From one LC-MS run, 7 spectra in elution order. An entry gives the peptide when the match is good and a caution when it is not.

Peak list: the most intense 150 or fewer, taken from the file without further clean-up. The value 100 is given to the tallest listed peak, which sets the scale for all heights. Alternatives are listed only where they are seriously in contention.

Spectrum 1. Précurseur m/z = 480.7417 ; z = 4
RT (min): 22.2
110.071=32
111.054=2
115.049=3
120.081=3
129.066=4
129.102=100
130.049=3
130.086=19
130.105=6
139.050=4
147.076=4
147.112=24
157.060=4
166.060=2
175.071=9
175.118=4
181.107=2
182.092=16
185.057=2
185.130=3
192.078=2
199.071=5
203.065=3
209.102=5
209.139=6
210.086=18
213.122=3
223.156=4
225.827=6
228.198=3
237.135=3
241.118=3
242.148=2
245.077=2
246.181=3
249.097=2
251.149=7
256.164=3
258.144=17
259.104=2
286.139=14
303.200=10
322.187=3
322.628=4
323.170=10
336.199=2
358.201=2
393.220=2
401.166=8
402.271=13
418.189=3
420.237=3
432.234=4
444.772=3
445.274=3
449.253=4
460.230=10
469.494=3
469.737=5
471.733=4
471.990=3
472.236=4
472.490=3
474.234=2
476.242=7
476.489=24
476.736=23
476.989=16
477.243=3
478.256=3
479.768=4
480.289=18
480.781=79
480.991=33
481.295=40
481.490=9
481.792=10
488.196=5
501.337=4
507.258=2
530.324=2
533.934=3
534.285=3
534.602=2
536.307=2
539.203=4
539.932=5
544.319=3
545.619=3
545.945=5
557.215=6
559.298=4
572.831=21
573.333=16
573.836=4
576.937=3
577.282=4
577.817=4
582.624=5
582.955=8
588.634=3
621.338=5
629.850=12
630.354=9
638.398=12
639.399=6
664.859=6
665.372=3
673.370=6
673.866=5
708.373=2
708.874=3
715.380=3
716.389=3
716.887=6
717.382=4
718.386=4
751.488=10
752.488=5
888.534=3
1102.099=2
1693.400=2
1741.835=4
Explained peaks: [(147.112, "y1"), (246.181, "y2"), (303.200, "y3"), (402.271, "y4"), (501.337, "y5"), (638.398, "y6"), (751.488, "y7"), (888.534, "y8"), (444.772, "y8++"), (544.319, "y10++"), (572.831, "y11++"), (629.850, "y12++"), (420.237, "y12+++"), (673.370, "y13++"), (449.253, "y13+++"), (716.887, "y14++"), (478.256, "y14+++"), (545.619, "y16+++"), (588.634, "y17+++"), (286.139, "b2"), (401.166, "b3"), (488.196, "b4"), (539.932, "b15+++"), (130.086, "y1-NH3"), (621.338, "y12-NH3++"), (664.859, "y13-NH3++"), (708.373, "y14-NH3++"), (557.215, "b5-H2O"), (129.102, "a1"), (258.144, "a2"), (476.242, "precursor-H2O++++"), (476.489, "precursor-NH3++++"), (147.076, "int(SS-CO)"), (157.060, "int(SS-H2O)"), (175.071, "int(SS)"), (181.107, "int(AH-CO)"), (185.057, "int(DS-H2O)"), (203.065, "int(DS)"), (209.102, "int(AH)"), (209.139, "int(HV-CO)"), (223.156, "int(HI-CO)"), (237.135, "int(HV)"), (245.077, "int(ED)"), (251.149, "int(HI)"), (256.164, "int(VVG)"), (259.104, "int(SNG)"), (322.187, "int(AHI)"), (336.199, "int(HVV)"), (393.220, "int(HVVG)"), (110.071, "Imm-H"), (130.105, "a1 13C"), (445.274, "y8++ 13C"), (476.736, "precursor-NH3++++ 13C"), (476.989, "precursor-NH3++++ 13C2"), (477.243, "precursor-NH3++++ 13C3"), (573.333, "y11++ 13C"), (573.836, "y11++ 13C2"), (630.354, "y12++ 13C"), (639.399, "y6 13C"), (673.866, "y13++ 13C"), (708.874, "y14-NH3++ 13C"), (752.488, "y7 13C")]
Potential peptides:
1. (+57.02)-VEDSSSNGQAHIHVVGVK | 75%
2. VE(+57.02)DSSSNGQAHIHVVGVK | 15%
Positional isomers that this scan does not fully resolve.
Species: Homo sapiens
Observed mass: 1918.938 Da

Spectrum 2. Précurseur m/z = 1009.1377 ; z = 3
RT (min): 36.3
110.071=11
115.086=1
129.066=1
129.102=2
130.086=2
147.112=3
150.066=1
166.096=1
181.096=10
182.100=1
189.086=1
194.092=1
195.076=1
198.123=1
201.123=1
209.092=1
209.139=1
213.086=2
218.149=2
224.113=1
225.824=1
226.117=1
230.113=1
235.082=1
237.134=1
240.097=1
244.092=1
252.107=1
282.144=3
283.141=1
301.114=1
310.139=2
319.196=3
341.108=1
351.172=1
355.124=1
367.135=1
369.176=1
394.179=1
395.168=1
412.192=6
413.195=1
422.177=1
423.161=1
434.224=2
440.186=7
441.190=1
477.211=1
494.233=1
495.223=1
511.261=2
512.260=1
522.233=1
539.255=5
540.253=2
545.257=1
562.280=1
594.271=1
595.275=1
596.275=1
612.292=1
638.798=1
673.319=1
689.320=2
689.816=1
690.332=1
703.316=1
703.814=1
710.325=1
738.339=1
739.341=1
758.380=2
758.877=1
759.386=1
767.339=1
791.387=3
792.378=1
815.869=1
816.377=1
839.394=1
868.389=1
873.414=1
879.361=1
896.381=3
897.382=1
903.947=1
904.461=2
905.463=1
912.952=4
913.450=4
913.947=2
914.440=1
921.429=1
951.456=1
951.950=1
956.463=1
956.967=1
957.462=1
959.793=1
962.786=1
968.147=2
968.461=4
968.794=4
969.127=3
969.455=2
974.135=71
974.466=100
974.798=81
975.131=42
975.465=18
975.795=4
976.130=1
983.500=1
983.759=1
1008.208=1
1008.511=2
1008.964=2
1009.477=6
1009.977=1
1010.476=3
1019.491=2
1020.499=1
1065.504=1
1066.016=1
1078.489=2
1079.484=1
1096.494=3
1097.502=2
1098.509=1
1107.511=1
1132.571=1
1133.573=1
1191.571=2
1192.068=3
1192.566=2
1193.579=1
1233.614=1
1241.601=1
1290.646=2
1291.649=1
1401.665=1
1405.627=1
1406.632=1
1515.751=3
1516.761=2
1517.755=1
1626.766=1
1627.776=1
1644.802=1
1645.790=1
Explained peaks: -
Potential peptides: no confident match
Observed mass: 3024.391 Da

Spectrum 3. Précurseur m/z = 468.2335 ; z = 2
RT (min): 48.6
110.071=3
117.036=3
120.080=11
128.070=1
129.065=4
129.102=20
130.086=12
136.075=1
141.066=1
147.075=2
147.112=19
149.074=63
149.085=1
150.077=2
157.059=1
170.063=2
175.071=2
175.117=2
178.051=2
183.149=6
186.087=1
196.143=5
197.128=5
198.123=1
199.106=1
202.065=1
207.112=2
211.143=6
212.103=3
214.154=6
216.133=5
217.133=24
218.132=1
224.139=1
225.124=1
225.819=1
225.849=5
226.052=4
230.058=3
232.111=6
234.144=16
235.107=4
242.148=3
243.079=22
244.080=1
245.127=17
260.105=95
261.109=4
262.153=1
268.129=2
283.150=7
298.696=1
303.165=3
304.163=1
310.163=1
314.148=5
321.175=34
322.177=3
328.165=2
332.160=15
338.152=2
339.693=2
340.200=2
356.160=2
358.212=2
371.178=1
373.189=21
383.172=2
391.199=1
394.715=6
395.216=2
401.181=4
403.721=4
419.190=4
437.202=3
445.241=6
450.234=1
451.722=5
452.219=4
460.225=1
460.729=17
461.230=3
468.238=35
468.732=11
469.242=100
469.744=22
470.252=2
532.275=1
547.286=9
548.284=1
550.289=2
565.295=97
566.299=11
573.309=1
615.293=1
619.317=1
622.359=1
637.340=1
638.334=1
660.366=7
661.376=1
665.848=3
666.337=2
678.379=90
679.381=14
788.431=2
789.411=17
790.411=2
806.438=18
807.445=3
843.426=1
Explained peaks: -
Potential peptides: none found
Observed mass: 934.452 Da

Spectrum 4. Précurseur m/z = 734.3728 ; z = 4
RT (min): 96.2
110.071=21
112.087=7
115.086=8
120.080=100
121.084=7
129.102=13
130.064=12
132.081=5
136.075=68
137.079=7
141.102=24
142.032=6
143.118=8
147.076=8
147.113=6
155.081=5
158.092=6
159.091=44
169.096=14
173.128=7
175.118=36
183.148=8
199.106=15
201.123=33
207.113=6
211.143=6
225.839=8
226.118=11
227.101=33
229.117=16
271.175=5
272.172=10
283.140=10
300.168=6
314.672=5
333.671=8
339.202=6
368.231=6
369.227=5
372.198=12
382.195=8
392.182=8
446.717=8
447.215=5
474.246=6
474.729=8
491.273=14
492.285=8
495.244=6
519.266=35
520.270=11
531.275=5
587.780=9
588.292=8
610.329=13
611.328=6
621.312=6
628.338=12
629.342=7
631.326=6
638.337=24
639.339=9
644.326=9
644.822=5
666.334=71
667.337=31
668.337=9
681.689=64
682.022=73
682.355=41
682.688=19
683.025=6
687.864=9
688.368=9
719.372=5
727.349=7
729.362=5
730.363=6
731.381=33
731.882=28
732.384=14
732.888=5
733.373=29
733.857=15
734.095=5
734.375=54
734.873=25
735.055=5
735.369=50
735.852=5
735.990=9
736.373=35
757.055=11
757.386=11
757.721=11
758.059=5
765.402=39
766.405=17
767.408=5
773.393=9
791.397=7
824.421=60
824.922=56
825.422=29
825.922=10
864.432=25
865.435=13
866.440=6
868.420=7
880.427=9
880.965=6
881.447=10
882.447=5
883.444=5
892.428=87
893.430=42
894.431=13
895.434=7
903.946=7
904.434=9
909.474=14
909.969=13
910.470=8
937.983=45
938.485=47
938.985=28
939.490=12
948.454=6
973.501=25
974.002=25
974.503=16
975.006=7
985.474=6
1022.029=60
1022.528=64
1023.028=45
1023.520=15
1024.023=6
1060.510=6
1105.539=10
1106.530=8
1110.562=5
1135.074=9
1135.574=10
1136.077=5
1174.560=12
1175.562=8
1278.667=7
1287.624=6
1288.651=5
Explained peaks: [(175.118, "y1"), (765.402, "y6"), (880.427, "y7"), (1105.539, "y9"), (631.326, "y10++"), (687.864, "y11++"), (731.381, "y12++"), (824.421, "y13++"), (880.965, "y14++"), (909.474, "y15++"), (937.983, "y16++"), (973.501, "y17++"), (1022.029, "y18++"), (681.689, "y18+++"), (1135.074, "y20++"), (757.055, "y20+++"), (372.198, "b3"), (519.266, "b4"), (666.334, "b5"), (333.671, "b5++"), (382.195, "b6++"), (892.428, "b7"), (446.717, "b7++"), (495.244, "b8++"), (1060.510, "b9"), (1174.560, "b11"), (587.780, "b11++"), (644.326, "b12++"), (158.092, "y1-NH3"), (271.175, "y2-NH3"), (491.273, "a4"), (638.337, "a5"), (864.432, "a7"), (734.375, "precursor++++"), (141.102, "int(PA-CO)"), (169.096, "int(PA)"), (173.128, "int(SI-CO)"), (199.106, "int(PE-CO)"), (201.123, "int(SI)"), (226.118, "int(PQ)"), (227.101, "int(PE)"), (272.172, "int(LW-CO)"), (283.140, "int(PAGG)"), (300.168, "int(LW)"), (112.087, "Imm-R-NH3"), (120.080, "Imm-F"), (159.091, "Imm-W"), (121.084, "Imm-F 13C"), (447.215, "b7++ 13C"), (520.270, "b4 13C"), (639.339, "a5 13C"), (644.822, "b12++ 13C"), (667.337, "b5 13C"), (668.337, "b5 13C2"), (682.022, "y18+++ 13C"), (682.355, "y18+++ 13C2"), (682.688, "y18+++ 13C3"), (688.368, "y11++ 13C"), (731.882, "y12++ 13C"), (732.384, "y12++ 13C2"), (732.888, "y12++ 13C3"), (757.386, "y20+++ 13C"), (757.721, "y20+++ 13C2"), (758.059, "y20+++ 13C3"), (766.405, "y6 13C"), (767.408, "y6 13C2"), (824.922, "y13++ 13C"), (825.422, "y13++ 13C2"), (825.922, "y13++ 13C3"), (865.435, "a7 13C"), (866.440, "a7 13C2"), (893.430, "b7 13C"), (894.431, "b7 13C2"), (895.434, "b7 13C3"), (909.969, "y15++ 13C"), (910.470, "y15++ 13C2"), (938.485, "y16++ 13C"), (938.985, "y16++ 13C2"), (939.490, "y16++ 13C3"), (974.002, "y17++ 13C"), (974.503, "y17++ 13C2"), (975.006, "y17++ 13C3"), (1022.528, "y18++ 13C"), (1023.028, "y18++ 13C2"), (1135.574, "y20++ 13C"), (1136.077, "y20++ 13C2"), (1175.562, "b11 13C")]
Potential peptides:
1. RSQFFPEPAGGLWSIRPQN(+0.98)GWSFIR | 99%
PTMs: deamidation on N19
Species: Homo sapiens
Observed mass: 2933.462 Da

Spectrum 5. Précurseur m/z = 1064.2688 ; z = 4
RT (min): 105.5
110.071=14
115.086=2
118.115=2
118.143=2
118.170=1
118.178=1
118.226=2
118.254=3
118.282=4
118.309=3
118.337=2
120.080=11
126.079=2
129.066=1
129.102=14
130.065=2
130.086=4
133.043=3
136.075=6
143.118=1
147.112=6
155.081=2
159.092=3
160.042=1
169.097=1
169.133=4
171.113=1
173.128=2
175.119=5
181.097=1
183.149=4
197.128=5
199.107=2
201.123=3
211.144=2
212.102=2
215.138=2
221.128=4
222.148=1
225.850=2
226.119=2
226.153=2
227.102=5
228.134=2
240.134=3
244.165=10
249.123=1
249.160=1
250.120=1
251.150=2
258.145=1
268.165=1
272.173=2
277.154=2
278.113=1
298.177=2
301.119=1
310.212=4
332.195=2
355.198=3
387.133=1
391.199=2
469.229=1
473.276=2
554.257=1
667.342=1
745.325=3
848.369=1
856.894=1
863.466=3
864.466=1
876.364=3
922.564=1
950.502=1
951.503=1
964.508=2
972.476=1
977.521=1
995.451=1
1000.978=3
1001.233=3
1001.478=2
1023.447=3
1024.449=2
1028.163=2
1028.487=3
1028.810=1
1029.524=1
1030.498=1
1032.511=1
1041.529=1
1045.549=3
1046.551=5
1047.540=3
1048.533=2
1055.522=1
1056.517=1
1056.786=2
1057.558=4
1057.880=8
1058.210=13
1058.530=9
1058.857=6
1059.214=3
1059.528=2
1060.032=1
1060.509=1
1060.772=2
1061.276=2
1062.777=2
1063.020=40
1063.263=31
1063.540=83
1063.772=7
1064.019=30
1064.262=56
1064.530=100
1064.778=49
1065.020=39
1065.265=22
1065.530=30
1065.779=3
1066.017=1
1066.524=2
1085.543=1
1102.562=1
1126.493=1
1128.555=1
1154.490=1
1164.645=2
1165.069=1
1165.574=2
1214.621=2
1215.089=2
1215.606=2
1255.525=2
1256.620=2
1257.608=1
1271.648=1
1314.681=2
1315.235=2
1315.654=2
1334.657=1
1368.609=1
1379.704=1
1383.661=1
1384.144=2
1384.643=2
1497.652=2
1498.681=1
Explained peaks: [(147.112, "y1"), (244.165, "y2"), (1165.069, "y19++"), (1214.621, "y20++"), (1314.681, "y22++"), (745.325, "b6"), (876.364, "b7"), (1023.447, "b8"), (1154.490, "b9"), (1255.525, "b10"), (1368.609, "b11"), (1497.652, "b12"), (856.894, "b14++"), (1256.620, "b31+++"), (129.102, "y1-H2O"), (130.086, "y1-NH3"), (226.153, "y2-H2O"), (355.198, "y3-H2O"), (848.369, "b14-NH3++"), (1064.019, "precursor++++"), (387.133, "int(C(+57.02)PE)"), (469.229, "int(PEIE)"), (120.080, "Imm-F"), (133.043, "Imm-C(cam)"), (1024.449, "b8 13C"), (1064.262, "precursor++++ 13C"), (1165.574, "y19++ 13C")]
Potential peptides:
1. MDRNVEMFMTIEKSLVQNNC(+57.02)LSRPNIFLC(+57.02)PEIEPK isolated at M+1 | 90%
PTMs: carbamidomethylation on C20 and carbamidomethylation on C29
Species: Homo sapiens
Observed mass: 4253.046 Da (M+1 peak)

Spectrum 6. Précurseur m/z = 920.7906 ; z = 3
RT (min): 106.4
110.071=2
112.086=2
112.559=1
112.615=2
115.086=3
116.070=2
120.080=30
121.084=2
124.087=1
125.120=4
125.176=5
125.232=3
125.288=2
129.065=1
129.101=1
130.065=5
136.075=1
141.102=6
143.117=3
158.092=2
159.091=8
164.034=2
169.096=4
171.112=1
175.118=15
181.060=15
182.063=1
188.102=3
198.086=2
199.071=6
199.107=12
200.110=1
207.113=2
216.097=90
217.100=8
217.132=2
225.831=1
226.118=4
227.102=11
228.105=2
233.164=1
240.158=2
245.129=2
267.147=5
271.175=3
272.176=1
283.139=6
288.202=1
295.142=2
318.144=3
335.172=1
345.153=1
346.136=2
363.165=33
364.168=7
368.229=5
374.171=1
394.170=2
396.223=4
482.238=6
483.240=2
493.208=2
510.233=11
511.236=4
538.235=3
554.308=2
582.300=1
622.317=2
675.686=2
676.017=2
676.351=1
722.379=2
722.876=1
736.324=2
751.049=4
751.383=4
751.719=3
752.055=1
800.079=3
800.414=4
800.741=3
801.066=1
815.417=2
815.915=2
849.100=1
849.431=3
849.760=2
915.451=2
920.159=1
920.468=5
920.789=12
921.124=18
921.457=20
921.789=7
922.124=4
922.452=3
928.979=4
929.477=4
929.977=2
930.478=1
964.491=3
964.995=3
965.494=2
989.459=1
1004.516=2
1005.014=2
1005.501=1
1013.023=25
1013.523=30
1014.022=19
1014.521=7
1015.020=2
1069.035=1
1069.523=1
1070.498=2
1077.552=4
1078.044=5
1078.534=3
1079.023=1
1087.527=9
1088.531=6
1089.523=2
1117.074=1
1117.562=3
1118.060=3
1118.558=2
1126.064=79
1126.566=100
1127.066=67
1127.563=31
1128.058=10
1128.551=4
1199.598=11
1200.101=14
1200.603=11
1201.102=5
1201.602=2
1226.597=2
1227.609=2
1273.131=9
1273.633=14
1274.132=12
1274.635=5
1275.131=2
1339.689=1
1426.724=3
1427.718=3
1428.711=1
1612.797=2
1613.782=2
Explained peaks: [(175.118, "y1"), (288.202, "y2"), (1087.527, "y9"), (622.317, "y10++"), (722.379, "y12++"), (815.417, "y13++"), (928.979, "y16++"), (964.491, "y17++"), (1013.023, "y18++"), (1077.552, "y19++"), (1126.064, "y20++"), (1199.598, "y21++"), (1273.131, "y22++"), (216.097, "b2"), (363.165, "b3"), (510.233, "b4"), (736.324, "b6"), (158.092, "y1-NH3"), (271.175, "y2-NH3"), (1069.523, "y9-H2O"), (1070.498, "y9-NH3"), (1226.597, "y10-NH3"), (1339.689, "y11-NH3"), (1426.724, "y12-NH3"), (1612.797, "y13-NH3"), (1004.516, "y18-NH3++"), (1117.074, "y20-H2O++"), (1117.562, "y20-NH3++"), (198.086, "b2-H2O"), (199.071, "b2-NH3"), (345.153, "b3-H2O"), (346.136, "b3-NH3"), (493.208, "b4-NH3"), (188.102, "a2"), (335.172, "a3"), (482.238, "a4"), (920.789, "precursor+++"), (129.065, "int(AG)"), (141.102, "int(PA-CO)"), (143.117, "int(GL-CO)"), (169.096, "int(PA)"), (171.112, "int(GL)"), (199.107, "int(PE-CO)"), (217.132, "int(FP-CO)"), (226.118, "int(PQ)"), (227.102, "int(PE)"), (245.129, "int(FP)"), (267.147, "int(FF-CO)"), (283.139, "int(PAGG)"), (295.142, "int(FF)"), (374.171, "int(FPE)"), (396.223, "int(PAGGL)"), (582.300, "int(PAGGLW)"), (112.086, "Imm-R-NH3"), (120.080, "Imm-F"), (159.091, "Imm-W"), (121.084, "Imm-F 13C"), (200.110, "int(PE-CO) 13C"), (217.100, "b2 13C"), (228.105, "int(PE) 13C"), (364.168, "b3 13C"), (483.240, "a4 13C"), (511.236, "b4 13C"), (722.876, "y12++ 13C"), (815.915, "y13++ 13C"), (921.124, "precursor+++ 13C"), (921.457, "precursor+++ 13C2"), (921.789, "precursor+++ 13C3"), (929.477, "y16++ 13C"), (929.977, "y16++ 13C2"), (930.478, "y16++ 13C3"), (964.995, "y17++ 13C"), (965.494, "y17++ 13C2"), (1005.014, "y18-NH3++ 13C"), (1013.523, "y18++ 13C"), (1014.022, "y18++ 13C2"), (1014.521, "y18++ 13C3"), (1078.044, "y19++ 13C"), (1088.531, "y9 13C"), (1118.060, "y20-NH3++ 13C"), (1118.558, "y20-NH3++ 13C2"), (1126.566, "y20++ 13C"), (1127.066, "y20++ 13C2"), (1127.563, "y20++ 13C3"), (1200.101, "y21++ 13C"), (1200.603, "y21++ 13C2"), (1201.102, "y21++ 13C3"), (1227.609, "y10-NH3 13C"), (1273.633, "y22++ 13C"), (1274.132, "y22++ 13C2"), (1274.635, "y22++ 13C3"), (1427.718, "y12-NH3 13C"), (1428.711, "y12-NH3 13C2")]
Potential peptides:
1. SQFFPEPAGGLWSIRPQN(-17.03)GWSFIR | 50%
2. SQFFPEPAGGLWSIRPQ(-17.03)NGWSFIR | 20%
Positional isomers that this scan does not fully resolve.
Observed mass: 2759.350 Da

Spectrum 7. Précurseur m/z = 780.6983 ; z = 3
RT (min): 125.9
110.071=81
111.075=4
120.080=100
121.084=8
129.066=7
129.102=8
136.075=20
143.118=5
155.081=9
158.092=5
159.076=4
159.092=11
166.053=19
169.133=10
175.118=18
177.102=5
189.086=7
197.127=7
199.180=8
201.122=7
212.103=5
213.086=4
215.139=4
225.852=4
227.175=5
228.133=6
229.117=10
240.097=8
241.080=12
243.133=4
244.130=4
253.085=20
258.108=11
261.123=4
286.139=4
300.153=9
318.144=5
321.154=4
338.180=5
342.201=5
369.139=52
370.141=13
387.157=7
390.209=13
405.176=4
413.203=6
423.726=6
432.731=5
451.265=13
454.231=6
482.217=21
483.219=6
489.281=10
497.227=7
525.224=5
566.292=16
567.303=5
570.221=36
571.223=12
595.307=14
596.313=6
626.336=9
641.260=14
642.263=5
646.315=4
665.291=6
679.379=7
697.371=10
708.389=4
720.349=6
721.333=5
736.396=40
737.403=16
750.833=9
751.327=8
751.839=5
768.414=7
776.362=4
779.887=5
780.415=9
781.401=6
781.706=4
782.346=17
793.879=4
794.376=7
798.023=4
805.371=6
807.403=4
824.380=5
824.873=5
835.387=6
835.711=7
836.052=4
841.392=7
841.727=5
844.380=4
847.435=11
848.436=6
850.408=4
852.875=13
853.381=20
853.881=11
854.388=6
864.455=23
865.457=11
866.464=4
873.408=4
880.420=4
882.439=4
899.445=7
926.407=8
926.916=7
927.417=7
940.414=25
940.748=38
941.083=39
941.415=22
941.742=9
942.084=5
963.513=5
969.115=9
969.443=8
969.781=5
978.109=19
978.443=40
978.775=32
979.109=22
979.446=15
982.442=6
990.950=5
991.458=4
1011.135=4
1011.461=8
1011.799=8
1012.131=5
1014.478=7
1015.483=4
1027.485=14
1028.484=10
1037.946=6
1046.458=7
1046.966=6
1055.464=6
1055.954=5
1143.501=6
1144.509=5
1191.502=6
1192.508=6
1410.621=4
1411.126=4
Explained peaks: [(166.053, "y1"), (253.085, "y2"), (570.221, "y5"), (641.260, "y6"), (244.130, "b2"), (646.315, "b6"), (880.420, "b8"), (1027.485, "b9"), (720.349, "b13++"), (793.879, "b14++"), (850.408, "b15++"), (189.086, "y2-CH4SO"), (482.217, "b5-NH3"), (776.362, "b7-NH3"), (318.144, "int(PGY)"), (405.176, "int(PGYS)"), (413.203, "int(PVTD)"), (120.080, "Imm-F"), (136.075, "Imm-Y"), (121.084, "Imm-F 13C"), (483.219, "b5-NH3 13C"), (571.223, "y5 13C"), (642.263, "y6 13C"), (794.376, "b14++ 13C"), (1028.484, "b9 13C")]
Potential peptides:
1. KDPSAFFSFPVTDFIAPGYSM(+15.99) | 99%
PTMs: oxidation on M21
Species: Homo sapiens
Observed mass: 2339.073 Da
Cleavage: one end was not made by the enzyme

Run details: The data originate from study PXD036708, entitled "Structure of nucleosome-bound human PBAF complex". The analysed material came from Homo sapiens. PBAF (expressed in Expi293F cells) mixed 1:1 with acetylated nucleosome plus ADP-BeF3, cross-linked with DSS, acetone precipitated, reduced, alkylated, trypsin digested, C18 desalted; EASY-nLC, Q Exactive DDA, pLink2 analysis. The sample: strain: Expi293F; material: purified recombinant PBAF complex bound to acetylated nucleosome; treatment: DSS cross-linking with ADP-BeF3. Protease: trypsin. Run on Q Exactive, fragmented with HCD.